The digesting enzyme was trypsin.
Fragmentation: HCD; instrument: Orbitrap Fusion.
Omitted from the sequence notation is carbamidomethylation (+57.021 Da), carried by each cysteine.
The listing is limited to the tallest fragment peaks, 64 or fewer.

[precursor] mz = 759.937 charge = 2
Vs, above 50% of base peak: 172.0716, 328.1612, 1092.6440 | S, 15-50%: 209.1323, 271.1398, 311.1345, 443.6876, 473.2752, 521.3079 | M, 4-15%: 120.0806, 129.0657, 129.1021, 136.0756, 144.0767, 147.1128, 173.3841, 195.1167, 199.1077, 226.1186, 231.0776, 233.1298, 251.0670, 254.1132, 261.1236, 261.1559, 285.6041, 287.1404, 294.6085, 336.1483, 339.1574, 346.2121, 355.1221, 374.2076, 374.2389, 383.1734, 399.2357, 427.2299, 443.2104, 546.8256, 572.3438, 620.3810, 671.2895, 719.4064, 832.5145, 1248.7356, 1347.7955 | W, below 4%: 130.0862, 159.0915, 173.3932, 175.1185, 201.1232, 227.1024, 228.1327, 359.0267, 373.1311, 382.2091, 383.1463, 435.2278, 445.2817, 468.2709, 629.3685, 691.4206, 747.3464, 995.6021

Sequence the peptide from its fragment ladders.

Since the precursor at m/z 759.937 has charge 2+, its neutral mass is 1517.859 Da.

y-ion ladder, read starting at the C-terminus, from H2O plus a proton (19.018):
y1 147.1128: +128.0950 = K
y2 261.1559: +114.0431 = N
y3 374.2389: +113.0830 = L/I
y4 521.3079: +147.0690 = F
y5 620.3810: +99.0731 = V
y(n) 1092.6440: +472.2630 = a gap of unknown composition
y(n) 1248.7356: +156.0916 = tentatively R, or G + V, order unknown
y(n) 1347.7955: +99.0599 = V
From the last y ion to the whole peptide (MH+): 171.07 = tentatively G + N, order unknown

Start at 1.007 (a proton) and follow the b series from the N-terminus:
b(n) 172.0716: +171.0643 = tentatively G + N, order unknown
b(n) 271.1398: +99.0682 = V
b(n) 328.1612: +57.0214 = G
b(n) 427.2299: +99.0687 = V

From these steps alone: <171.0643>VGV<472.2630>VFLNK. Each L may be isoleucine.

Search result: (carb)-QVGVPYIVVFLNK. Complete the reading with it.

Gap 171.0643 -> (carb)-Q (171.064)
Gap 472.2630 -> PYIV (472.269)
Peptide mass: 1517.861 Da (calculated).

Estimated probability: 90%
Annotation:
120.08,Imm-F
129.10,y1-H2O
130.09,y1-NH3
136.08,Imm-Y
144.08,a1
147.11,y1
172.07,b1
228.13,internal-LN
233.13,internal-PY-CO
254.11,b2-NH3
261.12,internal-PY
261.16,y2
271.14,b2
311.13,b3-NH3
328.16,b3
346.21,internal-VVF
374.21,internal-PYI
374.24,y3
399.24,a4
427.23,b4
473.28,internal-VPYI
521.31,y4
546.83,y9^2+
572.34,internal-PYIVV
620.38,y5
1092.64,y9
1248.74,y11
1347.80,y12